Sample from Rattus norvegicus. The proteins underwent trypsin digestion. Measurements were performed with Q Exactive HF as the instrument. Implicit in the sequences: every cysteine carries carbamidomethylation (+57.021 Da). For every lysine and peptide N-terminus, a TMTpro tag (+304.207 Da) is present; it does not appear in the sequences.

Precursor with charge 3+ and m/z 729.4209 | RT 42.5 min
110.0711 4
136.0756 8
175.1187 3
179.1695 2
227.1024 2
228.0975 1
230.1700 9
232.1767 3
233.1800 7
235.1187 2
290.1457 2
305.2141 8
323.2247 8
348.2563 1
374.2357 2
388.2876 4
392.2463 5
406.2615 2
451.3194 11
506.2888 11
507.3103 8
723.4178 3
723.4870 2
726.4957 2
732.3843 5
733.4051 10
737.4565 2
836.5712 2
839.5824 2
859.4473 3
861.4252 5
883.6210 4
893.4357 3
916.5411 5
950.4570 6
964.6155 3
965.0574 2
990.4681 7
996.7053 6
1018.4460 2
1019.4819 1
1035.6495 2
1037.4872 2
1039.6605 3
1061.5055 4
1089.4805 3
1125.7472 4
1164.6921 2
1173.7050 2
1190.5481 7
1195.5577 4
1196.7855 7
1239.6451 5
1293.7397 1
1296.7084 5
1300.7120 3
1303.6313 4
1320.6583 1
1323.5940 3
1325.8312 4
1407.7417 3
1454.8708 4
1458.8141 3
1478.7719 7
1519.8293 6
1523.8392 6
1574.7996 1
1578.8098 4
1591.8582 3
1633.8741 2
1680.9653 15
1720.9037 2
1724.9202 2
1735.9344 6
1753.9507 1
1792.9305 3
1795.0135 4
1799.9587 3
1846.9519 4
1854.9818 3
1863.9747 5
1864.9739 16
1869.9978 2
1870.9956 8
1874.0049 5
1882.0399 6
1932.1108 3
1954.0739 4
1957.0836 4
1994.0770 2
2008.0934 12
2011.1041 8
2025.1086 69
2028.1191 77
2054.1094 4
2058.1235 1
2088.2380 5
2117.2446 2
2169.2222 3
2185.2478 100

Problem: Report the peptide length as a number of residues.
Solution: Peptide length = 11 residues.

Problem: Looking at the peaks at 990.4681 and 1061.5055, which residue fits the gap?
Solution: The gap amounts to 71.0374; the matching residue is alanine (A) at residue mass 71.0371.

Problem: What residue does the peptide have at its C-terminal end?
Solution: Lysine, written K.

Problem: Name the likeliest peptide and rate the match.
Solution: SNPEEEAELKK (confidence 99%)

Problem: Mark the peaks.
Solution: cleaved tag = 305.2141, b1 = 392.2463, y1 = 451.3194, b2 = 506.2888, parent-H2O³⁺ = 723.4178, b4 = 732.3843, b5 = 861.4252, y2 = 883.6210, b6 = 990.4681, y3 = 996.7053, b7 = 1061.5055, y4 = 1125.7472, b8 = 1190.5481, y5 = 1196.7855, b9 = 1303.6313, y6 = 1325.8312, y7 = 1454.8708, y9 = 1680.9653, b10 = 1735.9344, y10 = 1795.0135

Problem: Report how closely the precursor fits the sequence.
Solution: Taking 729.4210 as the calculated m/z, the error equals -0.1 ppm.